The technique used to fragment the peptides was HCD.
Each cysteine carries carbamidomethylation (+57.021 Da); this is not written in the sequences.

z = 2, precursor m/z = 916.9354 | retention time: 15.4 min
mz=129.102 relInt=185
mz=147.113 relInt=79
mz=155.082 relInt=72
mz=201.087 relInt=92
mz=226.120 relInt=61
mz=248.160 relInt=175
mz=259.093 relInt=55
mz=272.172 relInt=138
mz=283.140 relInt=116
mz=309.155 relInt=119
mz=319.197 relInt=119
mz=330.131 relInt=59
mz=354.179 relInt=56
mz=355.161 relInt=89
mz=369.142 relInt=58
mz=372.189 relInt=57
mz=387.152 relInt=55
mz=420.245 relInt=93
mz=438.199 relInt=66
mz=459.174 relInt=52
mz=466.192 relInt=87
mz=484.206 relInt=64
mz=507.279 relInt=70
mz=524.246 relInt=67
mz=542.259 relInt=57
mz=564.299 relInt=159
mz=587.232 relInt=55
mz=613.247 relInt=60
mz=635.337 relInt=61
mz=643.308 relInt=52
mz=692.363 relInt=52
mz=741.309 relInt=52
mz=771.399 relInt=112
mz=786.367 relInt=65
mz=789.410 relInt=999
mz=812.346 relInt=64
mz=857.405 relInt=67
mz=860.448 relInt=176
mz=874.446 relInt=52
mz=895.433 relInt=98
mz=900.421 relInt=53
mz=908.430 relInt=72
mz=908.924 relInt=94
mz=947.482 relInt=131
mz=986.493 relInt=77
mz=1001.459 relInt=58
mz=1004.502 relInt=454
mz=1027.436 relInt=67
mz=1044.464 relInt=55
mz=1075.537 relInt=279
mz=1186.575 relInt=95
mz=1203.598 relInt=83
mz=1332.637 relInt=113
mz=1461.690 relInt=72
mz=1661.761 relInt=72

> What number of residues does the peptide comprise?
Its length is 19 residues.

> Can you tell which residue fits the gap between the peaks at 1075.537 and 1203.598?
The distance between the peaks is 128.061, which fits the residue mass of glutamine (Q), 128.059.

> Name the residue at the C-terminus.
It is lysine (K).

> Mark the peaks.
y1 at 147.11, y2 at 248.16, y3 at 319.20, y4 at 420.25, y5 at 507.28, y6 at 564.30, y7 at 635.34, y8 at 692.36, y9 at 789.41, y10 at 860.45, y11 at 947.48, y12 at 1004.50, y13 at 1075.54, y14 at 1203.60, y15 at 1332.64, y16 at 1461.69, y18 at 1661.76, b3 at 372.19, b10 at 1044.46, y1-18 at 129.10, y9-18 at 771.40, y12-18 at 986.49, y14-17 at 1186.58, b2-17 at 226.12, b3-18 at 354.18, b3-17 at 355.16, b4-17 at 484.21, b5-17 at 613.25, b6-17 at 741.31, b7-17 at 812.35, b10-17 at 1027.44, precursor-17^2+ at 908.43, PG internal at 155.08, AE internal at 201.09, EE internal at 259.09, PGAG internal at 283.14, AEE internal at 330.13, EEQ-18 internal at 369.14, EEQ internal at 387.15, AEEE internal at 459.17, precursor-17^2+ M+1 at 908.92

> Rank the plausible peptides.
[Carbamyl]-KAEEEQAGSAPGAGSTATK
How sure: 99%
Could also be: -

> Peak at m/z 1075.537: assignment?
Peak at m/z 1075.537, assigned y13: the last 13 residues (AGSAPGAGSTATK), charge 1+.

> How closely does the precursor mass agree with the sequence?
The m/z should be 916.9347 in theory, so the error is +0.8 ppm.